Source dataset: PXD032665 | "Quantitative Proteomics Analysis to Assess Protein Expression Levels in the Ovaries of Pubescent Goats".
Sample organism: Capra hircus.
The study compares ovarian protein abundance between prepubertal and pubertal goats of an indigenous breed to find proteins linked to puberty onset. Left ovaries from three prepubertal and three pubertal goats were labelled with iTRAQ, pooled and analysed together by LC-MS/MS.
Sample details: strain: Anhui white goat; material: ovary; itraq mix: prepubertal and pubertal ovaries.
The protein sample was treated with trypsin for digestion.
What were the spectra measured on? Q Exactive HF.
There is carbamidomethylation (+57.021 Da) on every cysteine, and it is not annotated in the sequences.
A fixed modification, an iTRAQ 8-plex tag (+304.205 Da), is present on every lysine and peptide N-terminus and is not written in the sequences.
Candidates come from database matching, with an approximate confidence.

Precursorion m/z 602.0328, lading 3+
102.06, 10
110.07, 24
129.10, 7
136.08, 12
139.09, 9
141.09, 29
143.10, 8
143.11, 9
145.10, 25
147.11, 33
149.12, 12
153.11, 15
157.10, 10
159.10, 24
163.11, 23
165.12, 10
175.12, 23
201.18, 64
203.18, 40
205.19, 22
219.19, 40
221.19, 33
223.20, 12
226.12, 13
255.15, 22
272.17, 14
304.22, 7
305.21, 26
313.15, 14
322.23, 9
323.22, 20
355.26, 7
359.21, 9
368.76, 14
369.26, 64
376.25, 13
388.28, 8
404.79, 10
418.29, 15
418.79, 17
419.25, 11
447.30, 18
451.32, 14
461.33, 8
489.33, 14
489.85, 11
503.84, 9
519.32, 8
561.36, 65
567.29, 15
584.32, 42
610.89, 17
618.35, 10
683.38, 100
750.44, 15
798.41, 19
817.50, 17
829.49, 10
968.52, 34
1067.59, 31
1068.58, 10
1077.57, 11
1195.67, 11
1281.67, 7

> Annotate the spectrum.
175.12 (y1), 255.15 (y2-NH3), 272.17 (y2), 305.21 (intact tag), 313.15 (int PQS), 359.21 (y3), 369.26 (b1(2+)), 418.79 (b2(2+)), 447.30 (b3(2+)), 503.84 (b4(2+)), 561.36 (b5(2+)), 567.29 (y5-NH3), 584.32 (y5), 610.89 (b6(2+)), 683.38 (y6), 798.41 (y7), 968.52 (y9), 1067.59 (y10)

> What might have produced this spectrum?
KVGIDVPQSPR
P(correct): 99%

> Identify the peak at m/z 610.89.
The ion b6(2+) gives the peak at m/z 610.89; it corresponds to the first 6 residues (KVGIDV), charge 2+.

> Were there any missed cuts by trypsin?
The count is 1, after K1.

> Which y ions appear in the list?
y1, y2, y3, y5, y6, y7, y9 and y10.

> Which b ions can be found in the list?
b1, b2, b3, b4, b5 and b6.